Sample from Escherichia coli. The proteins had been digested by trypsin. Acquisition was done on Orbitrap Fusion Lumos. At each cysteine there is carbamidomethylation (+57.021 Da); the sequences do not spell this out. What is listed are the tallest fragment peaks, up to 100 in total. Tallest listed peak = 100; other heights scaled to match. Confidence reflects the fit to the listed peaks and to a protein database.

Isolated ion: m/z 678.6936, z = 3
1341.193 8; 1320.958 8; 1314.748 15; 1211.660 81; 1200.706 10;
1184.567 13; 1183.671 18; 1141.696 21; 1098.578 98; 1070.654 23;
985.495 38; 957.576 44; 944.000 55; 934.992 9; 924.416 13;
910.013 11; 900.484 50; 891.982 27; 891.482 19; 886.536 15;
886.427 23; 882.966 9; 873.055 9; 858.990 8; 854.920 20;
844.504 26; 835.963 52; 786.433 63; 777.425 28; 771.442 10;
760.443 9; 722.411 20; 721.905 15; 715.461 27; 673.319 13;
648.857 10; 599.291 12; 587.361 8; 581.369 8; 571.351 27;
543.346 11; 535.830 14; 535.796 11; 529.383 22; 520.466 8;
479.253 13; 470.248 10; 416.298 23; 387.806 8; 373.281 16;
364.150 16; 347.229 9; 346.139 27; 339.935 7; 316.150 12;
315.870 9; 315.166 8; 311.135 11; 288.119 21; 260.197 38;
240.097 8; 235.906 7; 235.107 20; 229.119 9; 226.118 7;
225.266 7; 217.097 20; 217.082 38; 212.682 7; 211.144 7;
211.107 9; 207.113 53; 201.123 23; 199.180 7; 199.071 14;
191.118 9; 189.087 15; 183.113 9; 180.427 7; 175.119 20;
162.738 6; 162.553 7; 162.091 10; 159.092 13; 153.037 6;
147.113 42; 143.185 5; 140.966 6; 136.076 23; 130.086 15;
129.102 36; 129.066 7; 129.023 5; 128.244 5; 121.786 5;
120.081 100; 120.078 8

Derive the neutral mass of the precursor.
Taking the proton mass 1.00728 off the m/z and then multiplying by 3 gives 2033.059 Da.

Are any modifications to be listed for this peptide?
No, nothing to report.

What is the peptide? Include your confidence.
FSEVEQNDKLEWLIRK [0.99]

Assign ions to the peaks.
imm F at 120.081, y1-H2O at 129.102, y1-NH3 at 130.086, y1 at 147.113, imm W at 159.092, int SE-CO at 189.087, int SE-H2O at 199.071, int EV-CO at 201.123, a2 at 207.113, int EV-H2O at 211.107, int SE at 217.082, b2-H2O at 217.097, int EV at 229.119, b2 at 235.107, int SEV at 316.150, b3-H2O at 346.139, b3 at 364.150, y3 at 416.298, y4 at 529.383, y8^2 at 543.346, y5 at 715.461, y11^2 at 721.905, y11^2 13C at 722.411, y12-H2O^2 at 777.425, y12^2 at 786.433, y13^2 at 835.963, y6 at 844.504, y14-H2O^2 at 891.482, y14-H2O^2 13C at 891.982, y14^2 at 900.484, y15-H2O^2 at 934.992, y15^2 at 944.000, y9-NH3 at 1183.671, y9 at 1200.706, y10 at 1314.748